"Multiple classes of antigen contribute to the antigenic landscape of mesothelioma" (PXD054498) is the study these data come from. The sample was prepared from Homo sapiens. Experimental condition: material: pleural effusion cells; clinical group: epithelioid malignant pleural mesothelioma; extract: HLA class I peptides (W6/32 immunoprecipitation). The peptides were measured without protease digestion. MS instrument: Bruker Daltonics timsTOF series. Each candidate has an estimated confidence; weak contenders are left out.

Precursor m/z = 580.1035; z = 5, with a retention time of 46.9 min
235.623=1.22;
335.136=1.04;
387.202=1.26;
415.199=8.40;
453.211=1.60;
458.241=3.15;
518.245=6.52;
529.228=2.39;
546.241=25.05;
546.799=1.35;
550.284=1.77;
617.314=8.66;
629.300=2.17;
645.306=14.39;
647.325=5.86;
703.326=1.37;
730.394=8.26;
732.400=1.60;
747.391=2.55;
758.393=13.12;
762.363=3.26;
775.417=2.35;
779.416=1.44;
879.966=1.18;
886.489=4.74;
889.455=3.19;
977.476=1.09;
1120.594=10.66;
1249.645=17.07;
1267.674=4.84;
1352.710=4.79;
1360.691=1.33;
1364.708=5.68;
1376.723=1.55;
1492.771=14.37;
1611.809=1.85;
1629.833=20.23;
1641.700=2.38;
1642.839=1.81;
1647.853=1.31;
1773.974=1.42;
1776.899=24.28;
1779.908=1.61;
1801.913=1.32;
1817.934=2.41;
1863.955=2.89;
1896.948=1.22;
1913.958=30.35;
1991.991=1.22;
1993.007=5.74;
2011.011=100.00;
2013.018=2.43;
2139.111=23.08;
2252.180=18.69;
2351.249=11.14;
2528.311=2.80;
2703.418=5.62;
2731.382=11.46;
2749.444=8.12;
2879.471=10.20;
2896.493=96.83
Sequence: SRNGMVLKPHFHKDWQRRVATWF
Probability correct: 0.98
Molecular formula: C133H198N42O30S; Precursor error: -5.8 ppm; Explained intensity: 87%; Cleavages seen: 13 of 22; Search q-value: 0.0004; Protein: Large ribosomal subunit protein eL13 (RPL13, P26373); Species: Homo sapiens; Precursor neutral mass: 2895.481 Da; Stretches of unproven order: S1-G4, K13-D14, W15-R17, R18-A20, T21-W22
Peak assignments:
- 2011.01: y15
- 2896.49: precursor
- 1913.96: y14
- 546.24: b5
- 1776.90: y13
- 2139.11: y16
- 1629.83: y12
- 2252.18: y17
- 1249.65: y9
- 645.31: b6
- 1492.77: y11
- 758.39: b7
- 2731.38: b22
- 2351.25: y18
- 1120.59: b10
- 617.31: a6
- 415.20: b4
- 730.39: a7
- 518.25: a5
- 1993.01: y15-H2O
- 2703.42: a22
- 1267.67: b11
- 886.49: b8
- 762.36: internal PHFHKD
- 458.24: internal VATW
- 2528.31: b21-NH3
- 1611.81: y12-H2O
- 550.28: internal HFHK
- 453.21: y3
- 779.42: y6
- 1647.85: b14
- 387.20: a4
- 1896.95: y14-NH3